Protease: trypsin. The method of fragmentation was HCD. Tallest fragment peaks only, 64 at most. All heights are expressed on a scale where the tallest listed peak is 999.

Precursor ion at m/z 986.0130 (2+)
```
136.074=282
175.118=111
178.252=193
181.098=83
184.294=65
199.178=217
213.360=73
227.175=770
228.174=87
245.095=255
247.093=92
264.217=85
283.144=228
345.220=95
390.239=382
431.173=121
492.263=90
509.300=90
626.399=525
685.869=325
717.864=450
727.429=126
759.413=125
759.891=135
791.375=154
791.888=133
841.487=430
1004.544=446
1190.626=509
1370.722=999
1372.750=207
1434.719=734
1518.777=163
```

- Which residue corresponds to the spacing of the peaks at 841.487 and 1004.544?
  The spacing comes out at 163.057. That corresponds to tyrosine (Y), residue mass 163.063.

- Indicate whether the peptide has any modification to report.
  Yes, this peptide carries oxidation on M6.

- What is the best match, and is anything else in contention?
  * LLYFPM[Oxidation]WYNTPLQLR - confident, 99%

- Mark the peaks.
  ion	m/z
y1	175.118
y5	626.399
y7	841.487
y8	1004.544
y9	1190.626
y11	1434.719
y11^2+	717.864
b2	227.175
b3	390.239
y11-64	1370.722
a2	199.178
int. PM[Oxidation]	245.095
int. PM[Oxidation]W	431.173
Imm-Y	136.074

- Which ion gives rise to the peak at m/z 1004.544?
  m/z 1004.544: y8, the last 8 residues (YNTPLQLR), charge 1+.

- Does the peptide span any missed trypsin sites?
  It has none.